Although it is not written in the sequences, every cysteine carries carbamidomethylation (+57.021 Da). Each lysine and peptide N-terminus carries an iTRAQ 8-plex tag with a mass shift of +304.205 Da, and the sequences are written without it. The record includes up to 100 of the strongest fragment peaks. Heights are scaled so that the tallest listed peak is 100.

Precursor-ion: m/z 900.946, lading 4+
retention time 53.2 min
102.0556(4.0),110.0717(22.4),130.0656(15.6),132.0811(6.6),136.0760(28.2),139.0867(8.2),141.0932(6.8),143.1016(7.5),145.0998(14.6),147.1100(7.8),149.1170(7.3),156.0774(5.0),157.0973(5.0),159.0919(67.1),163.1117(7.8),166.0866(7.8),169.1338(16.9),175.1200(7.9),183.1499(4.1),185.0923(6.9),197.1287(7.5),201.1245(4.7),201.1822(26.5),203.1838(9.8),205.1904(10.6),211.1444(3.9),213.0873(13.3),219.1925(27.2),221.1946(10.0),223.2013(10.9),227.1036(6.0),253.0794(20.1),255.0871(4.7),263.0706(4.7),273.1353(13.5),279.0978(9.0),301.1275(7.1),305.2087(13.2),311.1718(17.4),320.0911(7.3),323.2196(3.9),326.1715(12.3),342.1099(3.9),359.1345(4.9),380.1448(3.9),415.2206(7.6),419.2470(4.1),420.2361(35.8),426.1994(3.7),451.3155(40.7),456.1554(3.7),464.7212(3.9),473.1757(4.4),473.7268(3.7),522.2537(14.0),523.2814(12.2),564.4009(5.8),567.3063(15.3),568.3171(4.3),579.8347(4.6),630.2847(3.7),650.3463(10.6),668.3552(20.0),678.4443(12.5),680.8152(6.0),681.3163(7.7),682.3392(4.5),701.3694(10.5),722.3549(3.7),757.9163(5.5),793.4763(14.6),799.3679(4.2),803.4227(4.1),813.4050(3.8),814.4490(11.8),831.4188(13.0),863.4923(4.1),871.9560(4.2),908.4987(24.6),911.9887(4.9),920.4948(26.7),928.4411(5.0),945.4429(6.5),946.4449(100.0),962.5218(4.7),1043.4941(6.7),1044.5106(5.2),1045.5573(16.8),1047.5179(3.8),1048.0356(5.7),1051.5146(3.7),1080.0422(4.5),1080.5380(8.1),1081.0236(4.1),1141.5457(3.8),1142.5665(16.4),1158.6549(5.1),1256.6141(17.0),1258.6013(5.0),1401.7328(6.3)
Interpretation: DFTYDPVNWGDM[Oxidation]PDLINELHN[Deamidated]DNIK
Match probability: 90%
Alternatives: -
Mods: oxidation on M12 and deamidation on N21 | Elemental formula: C146[13C]14H238N38[15N]2O52S | Calculated monoisotopic mass: 3599.7340 Da | Share of listed intensity explained: 66% | Bond coverage: 22 of 24 | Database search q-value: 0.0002 | Organism: Penaeus vannamei | Residues the ladder does not order: D11-M12, N17-E18
Peak annotations:
102.0556,immonium E
110.0717,immonium H
136.0760,immonium Y
159.0919,immonium W
169.1338,PV-CO internal
185.0923,DP-CO internal
197.1287,PV internal
213.0873,DP internal
263.0706,DM[Oxidation] internal
273.1353,NW-CO internal
279.0978,YD internal
301.1275,NW internal
311.1718,PVN internal
320.0911,GDM[Oxidation] internal
326.1715,PDL internal
359.1345,WGD internal
380.1448,TYD internal
420.2361,b1
426.1994,DPVN internal
451.3155,y1
473.1757,NWGD internal
523.2814,y6²⁺
564.4009,y2
567.3063,b2
579.8347,y7²⁺
650.3463,b3-H2O
668.3552,b3
678.4443,y3
682.3392,PDLINE internal
701.3694,y9²⁺
757.9163,y10²⁺
793.4763,y4
803.4227,a4
813.4050,b4-H2O
814.4490,y11²⁺
831.4188,b4
871.9560,y12²⁺
908.4987,y5
911.9887,y13-NH3²⁺
920.4948,y13²⁺
928.4411,b5-H2O
946.4449,b5
1043.4941,b6
1045.5573,y6
1048.0356,y16-CH4SO²⁺
1051.5146,y15²⁺
1080.0422,y16²⁺
1080.5380,y16²⁺ iso1
1142.5665,b7
1158.6549,y7
1256.6141,b8
1401.7328,y9

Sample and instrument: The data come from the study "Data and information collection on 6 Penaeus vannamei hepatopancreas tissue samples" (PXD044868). Derived from Penaeus vannamei. Conditions of this sample: material: hepatopancreas; treatment: white spot syndrome virus infection; time: 12 h post infection. Proteolytic enzyme: trypsin. Spectra were acquired on Q Exactive HF.